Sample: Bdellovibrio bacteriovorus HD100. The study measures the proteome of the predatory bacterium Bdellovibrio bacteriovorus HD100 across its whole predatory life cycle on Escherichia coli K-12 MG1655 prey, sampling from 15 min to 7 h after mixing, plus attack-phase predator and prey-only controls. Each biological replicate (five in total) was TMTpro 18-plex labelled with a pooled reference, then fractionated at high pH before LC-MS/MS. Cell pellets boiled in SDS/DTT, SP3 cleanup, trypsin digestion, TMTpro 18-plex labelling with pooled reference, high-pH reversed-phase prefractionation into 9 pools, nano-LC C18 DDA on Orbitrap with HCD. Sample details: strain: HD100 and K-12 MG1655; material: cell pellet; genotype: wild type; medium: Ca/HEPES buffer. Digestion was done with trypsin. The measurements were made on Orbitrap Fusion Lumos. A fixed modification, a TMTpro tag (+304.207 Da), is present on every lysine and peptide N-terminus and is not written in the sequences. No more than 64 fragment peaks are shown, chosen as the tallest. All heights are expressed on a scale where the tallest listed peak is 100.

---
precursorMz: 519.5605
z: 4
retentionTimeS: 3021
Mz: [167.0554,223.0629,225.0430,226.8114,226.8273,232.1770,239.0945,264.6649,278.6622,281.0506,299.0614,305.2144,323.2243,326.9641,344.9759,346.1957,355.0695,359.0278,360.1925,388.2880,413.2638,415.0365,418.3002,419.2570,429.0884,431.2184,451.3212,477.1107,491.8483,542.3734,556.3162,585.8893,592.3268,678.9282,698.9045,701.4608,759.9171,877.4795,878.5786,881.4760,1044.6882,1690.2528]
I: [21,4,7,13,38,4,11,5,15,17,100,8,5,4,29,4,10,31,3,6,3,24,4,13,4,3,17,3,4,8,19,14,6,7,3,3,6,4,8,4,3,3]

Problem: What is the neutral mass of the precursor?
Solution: The calculation (m/z − 1.00728) × 4 returns 2074.213 Da.

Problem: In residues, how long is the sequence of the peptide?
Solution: Residue count: 9.

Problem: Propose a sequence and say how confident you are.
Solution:
1) NHYWSTVKK	99%

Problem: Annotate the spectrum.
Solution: 451.3212 is y1 +K; 491.8483 is y3^2 +VK; 542.3734 is y4^2 +T; 585.8893 is y5^2 +S; 678.9282 is y6^2 +W; 419.2570 is b1 +N; 556.3162 is b2 +H; 278.6622 is b2^2; 360.1925 is b3^2 +Y; 305.2144 is whole tag

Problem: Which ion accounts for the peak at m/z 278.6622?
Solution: You are looking at b2^2 at m/z 278.6622, which corresponds to the first 2 residues (NH), charge 2+.

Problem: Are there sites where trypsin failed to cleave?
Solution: The count is 1, after K8.

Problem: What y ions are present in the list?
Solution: y1, y3, y4, y5 and y6.

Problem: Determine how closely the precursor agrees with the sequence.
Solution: Calculated m/z 519.5609 implies an error of -0.8 ppm.